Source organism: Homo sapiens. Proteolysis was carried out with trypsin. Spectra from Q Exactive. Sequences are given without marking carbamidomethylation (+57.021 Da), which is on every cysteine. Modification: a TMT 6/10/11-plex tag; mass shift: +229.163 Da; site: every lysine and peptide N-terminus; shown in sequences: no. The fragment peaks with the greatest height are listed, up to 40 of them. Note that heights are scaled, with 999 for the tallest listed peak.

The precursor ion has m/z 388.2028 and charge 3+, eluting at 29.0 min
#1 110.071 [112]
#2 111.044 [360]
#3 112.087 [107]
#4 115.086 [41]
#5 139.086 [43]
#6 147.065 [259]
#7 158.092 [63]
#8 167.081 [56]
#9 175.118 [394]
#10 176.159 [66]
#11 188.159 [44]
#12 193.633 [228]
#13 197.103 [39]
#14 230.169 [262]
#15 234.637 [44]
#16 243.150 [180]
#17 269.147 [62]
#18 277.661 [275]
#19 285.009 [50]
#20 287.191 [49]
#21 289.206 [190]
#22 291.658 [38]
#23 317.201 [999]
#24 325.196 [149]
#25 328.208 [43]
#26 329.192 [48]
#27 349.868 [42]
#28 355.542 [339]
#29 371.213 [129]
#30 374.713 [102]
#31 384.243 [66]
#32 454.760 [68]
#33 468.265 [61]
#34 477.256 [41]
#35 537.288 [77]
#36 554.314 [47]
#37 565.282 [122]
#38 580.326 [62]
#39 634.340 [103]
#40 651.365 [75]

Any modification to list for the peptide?
Yes, the peptide bears phosphorylation on S4.

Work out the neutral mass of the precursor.
1161.587 Da; that is (m/z − 1.00728) times 3.

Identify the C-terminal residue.
R, arginine.

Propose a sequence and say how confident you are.
SPPS(ph)PGRR
Match probability: 99%
Lower-ranked matches: none close

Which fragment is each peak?
y1 at 175.12, y4++ at 243.15, b1 at 317.20, y1-NH3 at 158.09, y3-NH3 at 371.21, y4-NH3 at 468.27, y4-NH3++ at 234.64, y5-H3PO4 at 554.31, y5-H3PO4++ at 277.66, y6-H3PO4 at 651.37, y7-H3PO4++ at 374.71, b4-H3PO4 at 580.33, a1 at 289.21, prec-H3PO4+++ at 355.54, imm. R-NH3 at 112.09, cleaved tag at 230.17

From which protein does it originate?
Lamin-B2 (LMNB2, Q03252), residues 2 to 9.

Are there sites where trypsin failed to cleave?
Yes, 1; the enzyme did not cut after R7.

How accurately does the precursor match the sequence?
The calculated m/z comes out at 388.2026, for an error of +0.6 ppm.

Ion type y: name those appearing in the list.
y1 and y4.